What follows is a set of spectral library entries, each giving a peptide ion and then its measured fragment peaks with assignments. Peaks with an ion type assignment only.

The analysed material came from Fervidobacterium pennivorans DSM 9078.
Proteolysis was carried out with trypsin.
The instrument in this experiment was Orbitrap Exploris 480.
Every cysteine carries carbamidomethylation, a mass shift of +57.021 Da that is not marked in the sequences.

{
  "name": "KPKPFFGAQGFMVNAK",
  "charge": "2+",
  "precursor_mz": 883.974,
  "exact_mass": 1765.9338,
  "productMz": [120.081, 129.102, 130.086, 147.113, 158.092, 186.088, 200.139, 208.145, 209.127, 214.118, 217.133, 218.150, 226.155, 245.128, 285.155, 315.166, 332.192, 336.137, 336.239, 345.157, 354.250, 392.196, 414.233, 431.261, 529.792, 562.301, 594.814, 598.368, 603.329, 648.314, 668.846, 707.351, 709.368, 718.380, 745.432, 762.892, 766.390, 771.399, 771.901, 775.400, 775.903, 810.922, 811.421, 819.924, 873.493, 874.970, 875.465, 877.425, 894.447, 965.489, 1001.552, 1022.506, 1058.578, 1169.575, 1205.646, 1316.648, 1336.685, 1396.669, 1407.763, 1408.767, 1413.699, 1418.735, 1435.755, 1541.790, 1549.806, 1621.826, 1638.845, 1639.839],
  "relInt": [0.12, 0.83, 0.10, 0.25, 0.04, 0.05, 0.04, 0.07, 0.07, 0.04, 0.10, 0.29, 1.00, 0.10, 0.04, 0.16, 0.45, 0.04, 0.33, 0.03, 0.33, 0.05, 0.04, 0.16, 0.04, 0.11, 0.03, 0.04, 0.14, 0.06, 0.13, 0.12, 0.06, 0.07, 0.08, 0.05, 0.16, 0.18, 0.20, 0.06, 0.06, 0.06, 0.07, 0.11, 0.07, 0.08, 0.21, 0.05, 0.07, 0.06, 0.09, 0.19, 0.07, 0.17, 0.16, 0.09, 0.20, 0.11, 0.05, 0.06, 0.69, 0.03, 0.18, 0.11, 0.07, 0.04, 0.06, 0.07],
  "label": ["imm. F", "y1-H2O+", "y1-NH3+", "y1+", "int QG-CO", "int QG", "y2-H2O+", "b2-H2O+", "b2-NH3+", "int VN", "int PF-CO", "y2+", "b2+", "int PF", "int VNA", "y3-NH3+", "y3+", "int GFM", "b3-H2O+", "int MVN", "b3+", "int PFF", "y4-NH3+", "y4+", "b10++", "y5+", "b11-NH3++", "b5+", "b11++", "int PFFGAQ", "b12++", "y13++", "y6+", "b13++", "b6+", "y14-NH3++", "y7+", "y14++", "y14++ 13C", "b14++", "b14++ 13C", "b15++", "b15++ 13C", "y15++", "b8+", "p-H2O++", "p-NH3++", "y8-NH3+", "y8+", "y9+", "b9+", "y10+", "b10+", "y11+", "b11+", "y12+", "b12+", "y13-NH3+", "a13+", "a13+ 13C", "y13+", "b13-NH3+", "b13+", "y14+", "b14+", "y15-NH3+", "y15+", "y15+ 13C"]
}
P(correct): 99%